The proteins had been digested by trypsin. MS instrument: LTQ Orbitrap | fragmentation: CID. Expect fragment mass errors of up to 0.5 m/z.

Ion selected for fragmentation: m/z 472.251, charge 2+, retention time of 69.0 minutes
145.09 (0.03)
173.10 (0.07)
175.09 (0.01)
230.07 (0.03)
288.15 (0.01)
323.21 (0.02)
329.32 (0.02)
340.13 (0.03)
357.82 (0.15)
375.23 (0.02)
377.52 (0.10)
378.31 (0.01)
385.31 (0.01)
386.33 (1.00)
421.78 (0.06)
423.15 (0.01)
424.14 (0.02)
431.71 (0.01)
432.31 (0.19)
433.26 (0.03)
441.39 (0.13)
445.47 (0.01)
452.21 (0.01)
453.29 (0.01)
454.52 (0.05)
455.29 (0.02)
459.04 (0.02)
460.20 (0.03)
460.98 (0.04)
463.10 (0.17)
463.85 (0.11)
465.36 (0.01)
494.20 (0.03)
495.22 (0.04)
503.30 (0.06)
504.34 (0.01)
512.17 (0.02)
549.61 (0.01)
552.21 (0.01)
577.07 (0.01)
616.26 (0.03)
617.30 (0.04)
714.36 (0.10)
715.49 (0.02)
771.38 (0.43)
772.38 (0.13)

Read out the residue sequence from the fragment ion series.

The precursor at m/z 472.251, charge 2+, has a neutral mass of 942.487 Da.

Start at 19.018 (water plus a proton) and follow the y series from the C-terminus:
y1 175.09: +156.07 = R
y2 288.15: +113.06 = L/I
y3 375.23: +87.08 = S
y4 432.31: +57.08 = G
y5 503.30: +70.99 = A
y6 617.30: +114.00 = N
y7 714.36: +97.06 = P
y8 771.38: +57.02 = G
End of the y ladder to MH+: 172.11 = possibly A + T, or D + G

b ions in order from the N-terminus, measured from a proton (1.007):
b2 173.10: +172.09 = possibly A + T, or D + G
b3 230.07: +56.97 = G
b 512.17: +282.10 = a gap (residues unknown)

Result: [172.09 Da]GPNAGSLR, incomplete where a mass is shown. L = Leu or Ile.

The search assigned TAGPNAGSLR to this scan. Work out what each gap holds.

- TA: calculated 172.085, observed 172.09
Whole peptide: calculated 942.488 Da, measured 942.487.

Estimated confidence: almost certain
Interpreted peaks:
a2	145.09
b2	173.10
y1	175.09
b3	230.07
y2	288.15
y7 2+	357.82
y3	375.23
y8 2+	386.33
y9 2+	421.78
b5-NH3	424.14
y4	432.31
y4 iso1	433.26
prec-H2O 2+	463.10
b6-H2O	494.20
b6-NH3	495.22
y5	503.30
y5 iso1	504.34
b6	512.17
y6	617.30
y7	714.36
y7 iso1	715.49
y8	771.38
y8 iso1	772.38